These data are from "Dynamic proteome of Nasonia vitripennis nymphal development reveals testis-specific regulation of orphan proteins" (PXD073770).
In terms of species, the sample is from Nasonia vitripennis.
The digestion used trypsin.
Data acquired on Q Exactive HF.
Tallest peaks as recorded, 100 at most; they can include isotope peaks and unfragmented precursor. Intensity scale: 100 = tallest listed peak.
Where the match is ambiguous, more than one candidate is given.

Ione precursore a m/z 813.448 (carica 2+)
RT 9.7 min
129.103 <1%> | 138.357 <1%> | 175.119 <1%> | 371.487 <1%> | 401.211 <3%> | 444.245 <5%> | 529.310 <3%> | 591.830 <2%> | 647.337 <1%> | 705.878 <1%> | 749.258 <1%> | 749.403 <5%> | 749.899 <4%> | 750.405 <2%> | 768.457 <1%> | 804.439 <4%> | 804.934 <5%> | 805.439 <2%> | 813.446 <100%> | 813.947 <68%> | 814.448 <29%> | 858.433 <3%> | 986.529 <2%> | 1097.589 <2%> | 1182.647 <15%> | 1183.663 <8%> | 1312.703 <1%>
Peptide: KSVEPVKAEEKPER
Estimated probability: 99%
Close rivals: none in contention
Modifications: none | Calculated monoisotopic mass: 1624.8784 Da | Protein: Uncharacterized protein (A0A7M7IMA8) | Location: 200-213 | Order taken from the database: V3-E4, P5-V6, A8-E10, P12-E13
Peak annotations:
y1: 175.119
y3: 401.211
b4: 444.245
y4: 529.310
y10 2+: 591.830
y11-H2O 2+: 647.337
y12 2+: 705.878
y13 2+: 749.403
y13 2+ isotope: 749.899
y13 2+ 2nd isotope: 750.405
b7: 768.457
p-H2O 2+: 804.439
p-NH3 2+: 804.934
p-NH3 2+ isotope: 805.439
p 2+: 813.446
p 2+ isotope: 813.947
p 2+ 2nd isotope: 814.448
y7: 858.433
y8: 986.529
b10: 1097.589
y10: 1182.647